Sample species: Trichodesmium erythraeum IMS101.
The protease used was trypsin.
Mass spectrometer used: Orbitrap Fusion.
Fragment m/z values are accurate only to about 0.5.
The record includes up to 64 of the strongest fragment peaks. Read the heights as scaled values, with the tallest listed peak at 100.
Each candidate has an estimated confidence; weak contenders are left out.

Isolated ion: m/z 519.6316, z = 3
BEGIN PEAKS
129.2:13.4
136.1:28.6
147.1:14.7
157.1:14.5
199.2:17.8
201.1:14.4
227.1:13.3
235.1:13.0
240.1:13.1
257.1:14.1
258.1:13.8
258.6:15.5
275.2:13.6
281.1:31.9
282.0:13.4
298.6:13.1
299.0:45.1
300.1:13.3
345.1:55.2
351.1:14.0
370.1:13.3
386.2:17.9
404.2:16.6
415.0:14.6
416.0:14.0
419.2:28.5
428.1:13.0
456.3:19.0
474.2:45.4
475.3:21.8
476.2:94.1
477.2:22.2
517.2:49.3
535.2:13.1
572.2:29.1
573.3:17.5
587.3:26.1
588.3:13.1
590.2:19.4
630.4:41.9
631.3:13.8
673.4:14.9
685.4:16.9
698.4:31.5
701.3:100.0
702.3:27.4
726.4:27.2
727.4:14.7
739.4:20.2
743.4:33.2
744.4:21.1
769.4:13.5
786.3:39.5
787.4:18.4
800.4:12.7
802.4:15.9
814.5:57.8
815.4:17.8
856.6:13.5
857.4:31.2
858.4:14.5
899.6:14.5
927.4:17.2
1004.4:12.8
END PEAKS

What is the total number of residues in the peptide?
It contains 13 residues.

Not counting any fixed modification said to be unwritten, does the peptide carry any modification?
No.

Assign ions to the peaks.
y1 (147.1), y2-H2O (257.1), y2 (275.2), b6++ (351.1), y3-H2O (386.2), y3 (404.2), b3 (419.2), b4 (476.2), b4 isotope (477.2), y4 (517.2), y5 (630.4), y5 isotope (631.3), b6 (701.3), b6 isotope (702.3), y6-NH3 (726.4), y6-NH3 isotope (727.4), y6 (743.4), b7 (814.5), b7 isotope (815.4), y7 (856.6), b8 (927.4)

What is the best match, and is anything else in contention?
- RDFGPQLLILEQK: very high, 99%

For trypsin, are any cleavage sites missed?
Yes, 1; the enzyme did not cut after R1.

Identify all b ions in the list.
b3, b4, b6, b7 and b8.

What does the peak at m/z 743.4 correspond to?
For m/z 743.4, the assignment is y6: the last 6 residues (LILEQK), charge 1+.

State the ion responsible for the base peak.
The peak at m/z 701.3 is assigned to b6, which represents the first 6 residues (RDFGPQ), charge 1+.